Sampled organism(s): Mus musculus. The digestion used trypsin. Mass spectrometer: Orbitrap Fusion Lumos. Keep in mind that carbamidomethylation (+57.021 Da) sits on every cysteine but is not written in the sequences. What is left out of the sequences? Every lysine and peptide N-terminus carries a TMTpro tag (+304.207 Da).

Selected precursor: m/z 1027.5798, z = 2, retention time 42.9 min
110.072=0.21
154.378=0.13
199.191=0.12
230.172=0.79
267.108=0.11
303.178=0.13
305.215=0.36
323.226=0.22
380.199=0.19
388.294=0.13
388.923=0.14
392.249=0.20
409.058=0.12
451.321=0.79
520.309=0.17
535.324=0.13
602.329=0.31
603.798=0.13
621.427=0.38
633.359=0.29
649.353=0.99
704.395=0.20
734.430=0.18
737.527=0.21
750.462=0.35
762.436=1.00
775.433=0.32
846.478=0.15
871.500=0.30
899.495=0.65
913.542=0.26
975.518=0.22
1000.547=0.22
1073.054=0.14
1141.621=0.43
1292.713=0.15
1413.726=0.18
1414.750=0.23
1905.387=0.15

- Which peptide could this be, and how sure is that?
  #1 SQELHELYEGLK (confidence 0.99)

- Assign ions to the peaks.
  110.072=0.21 [immonium H]
154.378=0.13 [n/a]
199.191=0.12 [n/a]
230.172=0.79 [n/a]
267.108=0.11 [internal-HE]
303.178=0.13 [n/a]
305.215=0.36 [tag ion]
323.226=0.22 [n/a]
380.199=0.19 [n/a]
388.294=0.13 [n/a]
388.923=0.14 [n/a]
392.249=0.20 [b1]
409.058=0.12 [n/a]
451.321=0.79 [y1]
520.309=0.17 [b2]
535.324=0.13 [n/a]
602.329=0.31 [n/a]
603.798=0.13 [n/a]
621.427=0.38 [y3]
633.359=0.29 [n/a]
649.353=0.99 [b3]
704.395=0.20 [n/a]
734.430=0.18 [n/a]
737.527=0.21 [n/a]
750.462=0.35 [y4]
762.436=1.00 [b4]
775.433=0.32 [n/a]
846.478=0.15 [n/a]
871.500=0.30 [a5]
899.495=0.65 [b5]
913.542=0.26 [y5]
975.518=0.22 [n/a]
1000.547=0.22 [n/a]
1073.054=0.14 [n/a]
1141.621=0.43 [b7]
1292.713=0.15 [y8]
1413.726=0.18 [n/a]
1414.750=0.23 [n/a]
1905.387=0.15 [n/a]
Likely co-fragmented peptide: AQEAAAEEPPPAVTPAASVSALDLGEQR (3+, m/z 1027.20): 303.178 (y2), 602.329 (y5), 633.359 (b3), 704.395 (b4), 775.433 (b5), 975.518 (b7)